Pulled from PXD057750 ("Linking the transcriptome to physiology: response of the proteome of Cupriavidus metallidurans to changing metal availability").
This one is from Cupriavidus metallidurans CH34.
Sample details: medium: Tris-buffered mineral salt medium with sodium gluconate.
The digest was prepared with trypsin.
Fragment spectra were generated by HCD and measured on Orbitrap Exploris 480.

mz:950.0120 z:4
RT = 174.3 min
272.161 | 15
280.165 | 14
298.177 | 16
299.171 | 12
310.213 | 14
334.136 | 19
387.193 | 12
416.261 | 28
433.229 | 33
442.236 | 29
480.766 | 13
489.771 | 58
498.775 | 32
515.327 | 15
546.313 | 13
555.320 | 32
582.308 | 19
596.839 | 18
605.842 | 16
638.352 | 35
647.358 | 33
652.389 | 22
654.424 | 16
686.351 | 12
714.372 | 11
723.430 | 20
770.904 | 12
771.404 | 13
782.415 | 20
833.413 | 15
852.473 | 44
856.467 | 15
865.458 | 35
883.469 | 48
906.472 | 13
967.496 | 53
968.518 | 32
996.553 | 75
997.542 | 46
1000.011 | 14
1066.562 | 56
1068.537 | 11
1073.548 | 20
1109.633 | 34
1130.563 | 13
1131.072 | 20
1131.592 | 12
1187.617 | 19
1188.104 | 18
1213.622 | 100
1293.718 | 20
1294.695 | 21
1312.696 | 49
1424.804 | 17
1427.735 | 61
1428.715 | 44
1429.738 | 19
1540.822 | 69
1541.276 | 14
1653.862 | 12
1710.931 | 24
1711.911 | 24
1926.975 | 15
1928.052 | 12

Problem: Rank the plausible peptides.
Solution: GERPAASLTLLTTLLDFADTGILDVFVDEAHVQLR
Chance of being right: 0.99

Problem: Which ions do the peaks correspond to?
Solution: y3 416.261 | y4 515.327 | y5 652.389 | y6 723.430 | y7 852.473 | y8 967.496 | y9 1066.562 | y10 1213.622 | y11 1312.696 | y12 1427.735 | y12^2 714.372 | y13 1540.822 | y13^2 770.904 | y15 1710.931 | y16^2 906.472 | y17 1926.975 | y20^2 1130.563 | b6 582.308 | b8 782.415 | b9 883.469 | b9^2 442.236 | b10 996.553 | b10^2 498.775 | b11 1109.633 | b11^2 555.320 | b12^2 605.842 | b14 1424.804 | b9-18 865.458 | b9-18^2 433.229 | b10-18^2 489.771 | b11-18^2 546.313 | b12-18^2 596.839 | b13-18 1293.718 | b13-17 1294.695 | b13-18^2 647.358 | int. ASL 272.161 | y13^2 13C 771.404 | y20^2 13C 1131.072

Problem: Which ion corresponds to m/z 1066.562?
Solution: Peak at m/z 1066.562, assigned y9: the last 9 residues (VDEAHVQLR), charge 1+.